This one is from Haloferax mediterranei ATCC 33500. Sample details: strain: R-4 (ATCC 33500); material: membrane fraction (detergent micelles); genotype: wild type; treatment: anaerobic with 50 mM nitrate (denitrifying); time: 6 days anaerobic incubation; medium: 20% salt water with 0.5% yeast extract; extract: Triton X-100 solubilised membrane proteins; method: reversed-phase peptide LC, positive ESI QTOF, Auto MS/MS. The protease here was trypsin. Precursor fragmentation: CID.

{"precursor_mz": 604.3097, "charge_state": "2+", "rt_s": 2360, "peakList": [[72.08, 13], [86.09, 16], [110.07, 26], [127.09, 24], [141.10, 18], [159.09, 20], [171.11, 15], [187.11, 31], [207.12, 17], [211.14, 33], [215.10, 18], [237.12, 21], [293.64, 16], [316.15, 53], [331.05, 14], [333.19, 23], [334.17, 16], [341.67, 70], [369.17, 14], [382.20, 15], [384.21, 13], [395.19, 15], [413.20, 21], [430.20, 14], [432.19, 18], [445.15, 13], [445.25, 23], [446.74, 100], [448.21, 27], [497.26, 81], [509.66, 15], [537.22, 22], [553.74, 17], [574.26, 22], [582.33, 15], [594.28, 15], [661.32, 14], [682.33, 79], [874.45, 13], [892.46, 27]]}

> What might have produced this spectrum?
DVTPIPHDGTR
How sure: near certain
Other possibilities: none close

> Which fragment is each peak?
72.08 → imm. V
86.09 → imm. L/I
110.07 → imm. H
187.11 → a2
211.14 → internal-PI
215.10 → b2
316.15 → b3
333.19 → y3
341.67 → y6++
395.19 → b4-H2O
413.20 → b4
430.20 → y4-H2O
445.25 → internal-PIPH
446.74 → y8++
448.21 → y4
497.26 → y9++
682.33 → y6
874.45 → y8-H2O
892.46 → y8

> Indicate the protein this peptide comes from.
Small ribosomal subunit protein uS11 (rps11P, I3R8A7), residues 113 to 123.

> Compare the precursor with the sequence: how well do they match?
Error +4.6 ppm vs. calculated m/z 604.3069.